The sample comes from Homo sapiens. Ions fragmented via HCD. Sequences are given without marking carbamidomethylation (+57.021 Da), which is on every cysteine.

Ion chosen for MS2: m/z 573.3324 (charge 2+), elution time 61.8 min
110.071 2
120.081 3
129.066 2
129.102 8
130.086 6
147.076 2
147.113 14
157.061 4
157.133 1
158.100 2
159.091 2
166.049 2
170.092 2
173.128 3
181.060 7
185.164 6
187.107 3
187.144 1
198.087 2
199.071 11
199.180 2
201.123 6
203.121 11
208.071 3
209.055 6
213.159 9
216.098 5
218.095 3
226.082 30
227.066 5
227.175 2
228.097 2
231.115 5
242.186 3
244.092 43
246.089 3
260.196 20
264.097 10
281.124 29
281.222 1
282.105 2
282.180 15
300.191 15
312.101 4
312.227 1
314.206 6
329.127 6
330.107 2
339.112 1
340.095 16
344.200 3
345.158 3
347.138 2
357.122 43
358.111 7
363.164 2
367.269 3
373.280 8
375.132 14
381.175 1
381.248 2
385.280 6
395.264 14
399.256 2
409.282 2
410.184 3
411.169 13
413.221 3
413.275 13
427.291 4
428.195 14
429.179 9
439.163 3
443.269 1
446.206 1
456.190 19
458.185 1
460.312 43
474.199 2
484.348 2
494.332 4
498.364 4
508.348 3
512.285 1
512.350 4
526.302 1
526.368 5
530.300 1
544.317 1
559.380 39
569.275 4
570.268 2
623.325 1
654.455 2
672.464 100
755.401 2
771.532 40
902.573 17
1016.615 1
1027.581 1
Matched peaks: y1 147.113; y2 260.196; y3 373.280; y4 460.312; y5 559.380; y6 672.464; y7 771.532; y8 902.573; y9 1016.615; b2 244.092; b3 375.132; b4 474.199; y1-18 129.102; y1-17 130.086; y2-18 242.186; y6-18 654.455; b2-18 226.082; b2-17 227.066; b3-18 357.122; b4-18 456.190; b5-18 569.275; a2 216.098; a3 347.138; a4 446.206; internal SL-28 173.128; internal VL-28 185.164; internal VS 187.107; internal LL-28 199.180; internal SL 201.123; internal MV-28 203.121; internal VL 213.159; internal NM-28 218.095; internal LL 227.175; internal MV 231.115; internal NM 246.089; internal LVS-18 282.180; internal LVS 300.191; internal VLV 312.227; internal SLL 314.206; internal MVL 344.200; internal NMV 345.158; internal VLVS 399.256; internal LVSL 413.275; internal MVLV 443.269
Ranking:
- ENMVLVSLLK | 99%
Modified residues: none | Monoisotopic mass: 1144.6526 Da | Mass error: -2.0 ppm | Bonds covered: 9 of 9 | Protein match: Ubiquitin-like modifier-activating enzyme ATG7 (ATG7, O95352) | Residues: 205-214 | Precursor neutral mass: 1144.650 Da